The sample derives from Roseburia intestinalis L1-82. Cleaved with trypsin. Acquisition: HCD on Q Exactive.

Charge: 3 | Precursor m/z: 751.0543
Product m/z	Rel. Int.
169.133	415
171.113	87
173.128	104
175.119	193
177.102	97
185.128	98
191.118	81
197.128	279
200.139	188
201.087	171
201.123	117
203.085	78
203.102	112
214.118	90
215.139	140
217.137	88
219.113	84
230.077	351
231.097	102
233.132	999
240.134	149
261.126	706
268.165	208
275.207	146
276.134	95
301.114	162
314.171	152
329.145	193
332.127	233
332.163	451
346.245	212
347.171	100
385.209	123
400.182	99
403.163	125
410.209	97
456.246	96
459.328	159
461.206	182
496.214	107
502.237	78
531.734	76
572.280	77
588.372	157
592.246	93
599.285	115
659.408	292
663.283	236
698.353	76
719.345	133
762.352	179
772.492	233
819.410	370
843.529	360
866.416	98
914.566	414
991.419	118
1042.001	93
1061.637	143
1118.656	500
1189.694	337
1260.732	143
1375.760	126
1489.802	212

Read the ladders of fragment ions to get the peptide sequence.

The precursor at m/z 751.0543 with charge 3+ has a neutral mass of 2250.141 Da.

y series, C-terminal residue first, counted from water plus a proton (19.018):
y2 275.207: +256.189 = a gap consistent with K + K
y3 346.245: +71.038 = A
y4 459.328: +113.083 = L/I
y5 588.372: +129.044 = E
y6 659.408: +71.036 = A
y7 772.492: +113.084 = L/I
y8 843.529: +71.037 = A
y9 914.566: +71.037 = A
y10 1061.637: +147.071 = F
y11 1118.656: +57.019 = G
y12 1189.694: +71.038 = A
y13 1260.732: +71.038 = A
y14 1375.760: +115.028 = D
y15 1489.802: +114.042 = N
Remaining mass between the last y ion and MH+: 761.35 = a stretch that the mass alone does not identify

b ladder as read from the N-terminus, with a proton (1.007) as the base:
b2 261.126: +260.119 = a gap that fits L/I + M(+15.99), or P + Y (order open)
b3 332.163: +71.037 = A
b4 461.206: +129.043 = E
b5 592.246: +131.040 = M
b6 663.283: +71.037 = A
b7 762.352: +99.069 = V
b9 991.419: +229.067 = a gap that fits D + N (order open)

These steps get as far as [260.119 Da]AEMAVNDAAGFAALAELA[256.189 Da], leaving the gaps open. Leu and Ile weigh the same, so both are written L.

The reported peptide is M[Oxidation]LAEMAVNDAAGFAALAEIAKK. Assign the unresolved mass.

Gap 260.119 -> M[Oxidation]L (260.119)
Gap 256.189 -> KK (256.190)
Its calculated mass is 2250.139 Da, and the precursor gives 2250.141.

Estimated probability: 99%
Annotated peaks: 171.113 -> int. AV, 185.128 -> int. LA, 191.118 -> int. FA-CO, 197.128 -> b2-CH4SO, 200.139 -> int. AK, 201.087 -> int. AE, 203.085 -> int. MA, 214.118 -> int. VN, 219.113 -> int. FA, 230.077 -> int. ND, 233.132 -> a2, 261.126 -> b2, 268.165 -> b3-CH4SO, 275.207 -> y2, 276.134 -> int. AGF, 301.114 -> int. NDA, 314.171 -> int. LAE, 329.145 -> int. VND, 332.127 -> int. AEM, 332.163 -> b3, 346.245 -> y3, 347.171 -> int. AAGF, 385.209 -> int. ALAE, 400.182 -> int. AVND, 403.163 -> int. AEMA, 459.328 -> y4, 461.206 -> b4, 588.372 -> y5, 592.246 -> b5, 599.285 -> b6-CH4SO, 659.408 -> y6, 663.283 -> b6, 698.353 -> b7-CH4SO, 762.352 -> b7, 772.492 -> y7, 843.529 -> y8, 914.566 -> y9, 991.419 -> b9, 1061.637 -> y10, 1118.656 -> y11, 1189.694 -> y12, 1260.732 -> y13, 1375.760 -> y14, 1489.802 -> y15